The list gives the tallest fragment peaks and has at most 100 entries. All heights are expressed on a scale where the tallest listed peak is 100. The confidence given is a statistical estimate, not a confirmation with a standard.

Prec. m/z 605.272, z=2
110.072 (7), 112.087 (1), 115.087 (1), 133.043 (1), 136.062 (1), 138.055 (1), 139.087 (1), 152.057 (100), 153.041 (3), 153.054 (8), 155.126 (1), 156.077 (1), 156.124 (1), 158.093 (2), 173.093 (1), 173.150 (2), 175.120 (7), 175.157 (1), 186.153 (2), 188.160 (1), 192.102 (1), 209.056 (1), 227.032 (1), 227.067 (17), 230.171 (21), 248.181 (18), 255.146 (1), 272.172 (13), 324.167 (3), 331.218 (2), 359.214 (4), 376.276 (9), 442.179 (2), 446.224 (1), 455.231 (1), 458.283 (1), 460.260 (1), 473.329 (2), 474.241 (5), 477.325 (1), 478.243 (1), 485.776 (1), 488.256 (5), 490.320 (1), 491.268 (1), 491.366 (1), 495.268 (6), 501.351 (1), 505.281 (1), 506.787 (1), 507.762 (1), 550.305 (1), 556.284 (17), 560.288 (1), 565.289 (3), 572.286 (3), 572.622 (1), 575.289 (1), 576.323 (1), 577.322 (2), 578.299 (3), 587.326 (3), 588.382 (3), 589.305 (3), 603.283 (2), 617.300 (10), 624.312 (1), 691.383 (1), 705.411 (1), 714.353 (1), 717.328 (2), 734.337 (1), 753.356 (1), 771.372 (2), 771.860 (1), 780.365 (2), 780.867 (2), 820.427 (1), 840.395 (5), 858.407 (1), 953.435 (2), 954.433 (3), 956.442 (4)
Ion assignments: 175.120: y_1; 272.172: y_2; 359.214: b_1; 488.256: b_2; 617.300: b_3; 714.353: b_4; 771.372: b_5; 158.093: y_1-NH3; 255.146: y_2-NH3; 495.268: y_5-H3PO4; 624.312: y_6-H3PO4; 840.395: b_6-H3PO4; 331.218: a_1; 460.260: a_2; 589.305: a_3; 556.284: precursor-H3PO4++; 112.087: imm(R-NH3); 230.171: tag ion
Best candidate: [TMT6plex]-EEEPGS[Phospho]PR (secure)
Mods: a TMT 6/10/11-plex tag on the N-terminus and phosphorylation on S6 | Molecular formula: C44[13C]4H78N12[15N]O21P | Calculated mass: 1208.5277 Da | Explained intensity: 28% | Bond coverage: 7 of 7 | Protein: Tumor suppressor candidate gene 1 protein homolog (Tusc1, Q673H1) | Protein positions: 141-148 | Protein's organism: Mus musculus | Order not fixed by the main ion series: none

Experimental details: organism=Mus musculus. Sample details: strain: C57BL/6J; material: pancreatic islets.